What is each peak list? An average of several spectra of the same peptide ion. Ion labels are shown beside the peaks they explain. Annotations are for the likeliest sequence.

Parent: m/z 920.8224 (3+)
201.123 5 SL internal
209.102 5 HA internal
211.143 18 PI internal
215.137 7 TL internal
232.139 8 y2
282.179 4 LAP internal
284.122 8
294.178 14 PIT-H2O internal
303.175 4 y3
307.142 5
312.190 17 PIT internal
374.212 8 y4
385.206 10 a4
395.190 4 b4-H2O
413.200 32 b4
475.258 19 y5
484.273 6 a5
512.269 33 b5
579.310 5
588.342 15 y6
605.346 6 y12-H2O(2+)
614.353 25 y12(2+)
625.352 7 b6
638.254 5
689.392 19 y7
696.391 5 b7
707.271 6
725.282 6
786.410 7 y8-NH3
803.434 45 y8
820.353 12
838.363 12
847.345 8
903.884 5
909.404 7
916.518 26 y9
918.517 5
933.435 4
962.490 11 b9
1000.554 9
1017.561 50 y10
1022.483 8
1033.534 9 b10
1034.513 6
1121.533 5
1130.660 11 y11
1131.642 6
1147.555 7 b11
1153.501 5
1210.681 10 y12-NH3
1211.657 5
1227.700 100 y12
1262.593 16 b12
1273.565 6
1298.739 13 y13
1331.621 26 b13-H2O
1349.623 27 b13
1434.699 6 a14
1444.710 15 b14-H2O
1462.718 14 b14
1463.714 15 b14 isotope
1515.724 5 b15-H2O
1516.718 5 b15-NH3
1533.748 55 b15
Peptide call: Q(pyro)STLVIAEHANDSLAPITLNTITAAGR, probability 99%
Mods: cyclisation to pyroglutamate on Q1
Elemental formula: C119H198N34O41
From protein: Electron transfer flavoprotein subunit alpha, mitochondrial (Etfa, Q99LC5)
Position in protein: 20-46
Organism: Mus musculus
Order taken from the database: Q1-L4, E8-H9, G26-R27

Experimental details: Origin (species): Mus musculus. Fragmentation was done with HCD.